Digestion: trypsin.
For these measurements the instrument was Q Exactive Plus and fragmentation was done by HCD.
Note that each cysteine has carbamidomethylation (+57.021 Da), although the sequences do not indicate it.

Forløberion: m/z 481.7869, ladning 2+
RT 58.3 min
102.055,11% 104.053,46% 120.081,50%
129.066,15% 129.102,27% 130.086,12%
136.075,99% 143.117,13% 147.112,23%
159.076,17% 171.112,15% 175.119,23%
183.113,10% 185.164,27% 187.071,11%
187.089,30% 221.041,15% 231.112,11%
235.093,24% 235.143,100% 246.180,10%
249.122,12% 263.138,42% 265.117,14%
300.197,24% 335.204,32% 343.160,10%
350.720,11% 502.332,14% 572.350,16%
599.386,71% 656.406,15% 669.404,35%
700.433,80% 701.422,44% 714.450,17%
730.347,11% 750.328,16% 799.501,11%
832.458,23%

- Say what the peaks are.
  175.119 -> y(1), 502.332 -> y(4), 599.386 -> y(5), 300.197 -> y(5)++, 700.433 -> y(6), 350.720 -> y(6)++, 799.501 -> y(7), 263.138 -> b(2), 235.143 -> a(2), 136.075 -> imm(Y)

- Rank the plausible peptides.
  YVTPTIIR
Chance of being right: 99%

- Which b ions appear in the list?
  b2.

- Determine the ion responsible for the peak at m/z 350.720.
  At m/z 350.720: y(6)++, corresponding to the last 6 residues (TPTIIR), charge 2+.